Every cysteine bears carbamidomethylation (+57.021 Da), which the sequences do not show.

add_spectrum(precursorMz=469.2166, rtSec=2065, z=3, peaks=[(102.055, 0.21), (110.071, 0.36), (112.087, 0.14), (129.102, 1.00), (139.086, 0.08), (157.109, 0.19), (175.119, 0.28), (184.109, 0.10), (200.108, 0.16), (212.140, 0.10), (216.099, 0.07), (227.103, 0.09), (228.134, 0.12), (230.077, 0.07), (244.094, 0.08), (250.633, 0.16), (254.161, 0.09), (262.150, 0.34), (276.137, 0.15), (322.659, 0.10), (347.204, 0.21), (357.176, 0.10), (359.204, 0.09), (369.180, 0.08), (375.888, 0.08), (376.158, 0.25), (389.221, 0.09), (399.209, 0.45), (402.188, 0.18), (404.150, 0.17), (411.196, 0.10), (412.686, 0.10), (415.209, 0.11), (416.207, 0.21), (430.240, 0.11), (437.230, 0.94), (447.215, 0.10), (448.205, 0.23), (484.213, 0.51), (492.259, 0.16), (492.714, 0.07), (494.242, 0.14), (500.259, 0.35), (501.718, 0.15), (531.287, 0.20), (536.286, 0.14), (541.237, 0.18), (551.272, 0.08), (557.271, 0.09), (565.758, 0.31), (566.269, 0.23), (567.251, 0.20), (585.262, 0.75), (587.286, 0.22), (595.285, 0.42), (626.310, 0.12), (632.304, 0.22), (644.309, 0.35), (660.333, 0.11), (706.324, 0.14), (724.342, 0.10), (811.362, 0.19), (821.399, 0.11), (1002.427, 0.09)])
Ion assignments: 102.06 = imm E, 112.09 = imm R-NH3, 157.11 = y1-H2O, 175.12 = y1, 254.16 = b2, 347.20 = y3, 402.19 = y7-H2O++, 411.20 = y7++, 430.24 = y4-CH4SO, 484.21 = b4, 494.24 = y4, 531.29 = y5-CH4SO, 557.27 = a5, 567.25 = b5-H2O, 585.26 = b5, 595.29 = y5, 660.33 = y6-CH4SO, 706.32 = y6-H2O, 724.34 = y6, 811.36 = b7
Candidate: RPDDTPETM(ox)TAR
Chance of being right: 0.99
Next best: n/a
Mods: oxidation on M9; Molecular formula: C55H92N18O23S; Explained intensity: 33%; Bond coverage: 8 of 11; Neutral mass: 1404.628 Da; Order not fixed by the main ion series: R1-P2, T10-A11
Probable co-eluting peptide: M(ox)KLNEIKDNEGSTHSR/4 at m/z 469.48, with 262.15 = y2, 276.14 = b2, 389.22 = b3, 399.21 = y3, 500.26 = y4, 587.29 = y5, 632.30 = b5, 644.31 = y6, 1002.43 = y9

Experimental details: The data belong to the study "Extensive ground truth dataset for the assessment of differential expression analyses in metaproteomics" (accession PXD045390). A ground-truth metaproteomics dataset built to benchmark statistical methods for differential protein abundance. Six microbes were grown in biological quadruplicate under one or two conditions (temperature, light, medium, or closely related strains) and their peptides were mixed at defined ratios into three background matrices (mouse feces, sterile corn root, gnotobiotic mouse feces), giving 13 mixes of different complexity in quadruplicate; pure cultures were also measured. Protease for the digest: trypsin. The instrument was Orbitrap Exploris 480, and the fragmentation method was HCD.